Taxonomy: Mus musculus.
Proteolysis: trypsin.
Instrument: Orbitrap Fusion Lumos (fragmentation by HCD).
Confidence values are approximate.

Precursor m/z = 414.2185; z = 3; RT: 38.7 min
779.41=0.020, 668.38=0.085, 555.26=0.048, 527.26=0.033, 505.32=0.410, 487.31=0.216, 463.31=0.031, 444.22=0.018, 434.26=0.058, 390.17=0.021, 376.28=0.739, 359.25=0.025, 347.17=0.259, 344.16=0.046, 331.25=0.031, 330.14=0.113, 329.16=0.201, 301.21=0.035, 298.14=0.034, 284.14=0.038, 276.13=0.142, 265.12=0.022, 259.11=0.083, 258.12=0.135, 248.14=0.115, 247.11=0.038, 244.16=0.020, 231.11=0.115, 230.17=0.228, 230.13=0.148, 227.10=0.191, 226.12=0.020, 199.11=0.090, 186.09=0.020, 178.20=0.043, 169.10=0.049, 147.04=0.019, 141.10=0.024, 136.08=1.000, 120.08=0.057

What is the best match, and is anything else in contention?
QFAPEYEK(+229.16), 99%

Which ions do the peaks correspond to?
{"F immonium": 120.08, "Y immonium": 136.08, "internal AP-CO": 141.10, "internal AP": 169.10, "internal PE-CO": 199.11, "internal PE": 227.10, "intact tag": 230.17, "y2-H2O²⁺": 244.16, "a2": 248.14, "b2-H2O": 258.12, "b2-NH3": 259.11, "b2": 276.13, "internal APE": 298.14, "b3-H2O": 329.16, "b3-NH3": 330.14, "b3": 347.17, "y1-NH3": 359.25, "y1": 376.28, "internal PEY": 390.17, "b4": 444.22, "y2-H2O": 487.31, "y2": 505.32, "b5-H2O": 555.26, "y3": 668.38, "y4-H2O": 779.41}

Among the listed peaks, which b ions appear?
b2, b3 and b4.